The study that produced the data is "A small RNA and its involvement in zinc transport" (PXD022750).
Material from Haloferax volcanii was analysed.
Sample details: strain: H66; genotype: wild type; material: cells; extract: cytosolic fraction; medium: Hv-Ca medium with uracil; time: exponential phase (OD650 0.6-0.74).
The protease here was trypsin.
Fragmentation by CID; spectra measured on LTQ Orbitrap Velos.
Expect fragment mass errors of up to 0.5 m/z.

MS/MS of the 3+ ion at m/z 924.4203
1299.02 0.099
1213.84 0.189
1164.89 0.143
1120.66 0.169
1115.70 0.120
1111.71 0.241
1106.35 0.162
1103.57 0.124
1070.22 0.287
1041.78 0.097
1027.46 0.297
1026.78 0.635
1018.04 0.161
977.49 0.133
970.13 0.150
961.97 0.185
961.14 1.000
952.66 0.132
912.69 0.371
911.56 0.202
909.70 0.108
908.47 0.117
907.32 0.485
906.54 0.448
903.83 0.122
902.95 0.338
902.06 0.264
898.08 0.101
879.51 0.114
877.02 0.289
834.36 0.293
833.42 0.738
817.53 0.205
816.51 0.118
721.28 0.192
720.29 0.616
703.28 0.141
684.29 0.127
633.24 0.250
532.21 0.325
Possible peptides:
1. SLNEVEENEEYDSLTSVISTGEGNR, probability 0.90
Mods: none; Share of listed intensity explained: 63%; Cleavages seen: 8 of 24; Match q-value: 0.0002; Residues whose order the peaks leave open: S1-E4, V5-T15, S16-V17, G21-E22, G23-N24
Labelled peaks: y5 (532.21); y6 (633.24); y7-NH3 (703.28); y7 (720.29); y7 iso1 (721.28); b14-H2O²⁺ (817.53); y8 (833.42); y8 iso1 (834.36); b15²⁺ (877.02); b16-H2O²⁺ (911.56); b17-H2O²⁺ (961.14); b17²⁺ (970.13); b18²⁺ (1026.78); b9-NH3 (1027.46); b19²⁺ (1070.22); b20-H2O²⁺ (1111.71); b20²⁺ or y11 (1120.66); y21²⁺ (1164.89); b22²⁺ (1213.84); b24²⁺ (1299.02)